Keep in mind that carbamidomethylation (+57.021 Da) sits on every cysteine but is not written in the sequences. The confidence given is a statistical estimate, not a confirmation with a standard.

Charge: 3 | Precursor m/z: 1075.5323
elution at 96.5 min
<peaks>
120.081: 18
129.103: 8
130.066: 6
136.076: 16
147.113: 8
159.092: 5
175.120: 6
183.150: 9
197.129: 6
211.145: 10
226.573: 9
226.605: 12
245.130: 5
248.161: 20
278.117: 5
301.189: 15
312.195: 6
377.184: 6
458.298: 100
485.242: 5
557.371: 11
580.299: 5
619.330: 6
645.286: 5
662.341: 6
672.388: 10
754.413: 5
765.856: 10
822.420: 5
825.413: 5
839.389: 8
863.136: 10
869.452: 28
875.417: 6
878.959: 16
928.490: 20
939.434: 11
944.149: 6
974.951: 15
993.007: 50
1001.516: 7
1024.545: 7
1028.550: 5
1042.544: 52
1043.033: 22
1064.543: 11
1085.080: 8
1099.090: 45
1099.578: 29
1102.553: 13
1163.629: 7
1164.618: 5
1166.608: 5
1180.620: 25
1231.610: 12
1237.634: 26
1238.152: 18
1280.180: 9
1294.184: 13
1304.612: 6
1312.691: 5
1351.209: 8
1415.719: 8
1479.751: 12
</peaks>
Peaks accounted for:
- imm(F), 120.08
- y1-H2O+, 129.10
- imm(Y), 136.08
- y1+, 147.11
- b13++, 765.86
- b14++, 839.39
- b16++, 939.43
- b17++, 974.95
- y9+, 1064.54
- y10+, 1163.63
- b11+, 1304.61
ID: [-17.0265]-QVNIYSHHINDPEFAEALVASFLEICPK
Match confidence: 90%
Lower-ranked matches: none found
Chemical formula: C147H218N36O44S | Calculated monoisotopic mass: 3223.5648 Da | Share of listed intensity explained: 13% | Measured neutral mass: 3223.575 Da | Residues the ladder does not order: Q1-D11, P12-E13, A15-E16, A20-P27

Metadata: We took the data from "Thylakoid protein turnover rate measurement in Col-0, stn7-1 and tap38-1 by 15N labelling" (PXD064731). Taxon: Arabidopsis thaliana. Recorded for this sample: strain: Col-0; genotype: wild type; treatment: 15N metabolic labelling. Digestion of the proteins employed trypsin. Spectra were acquired by HCD fragmentation; the instrument was Orbitrap Exploris 240.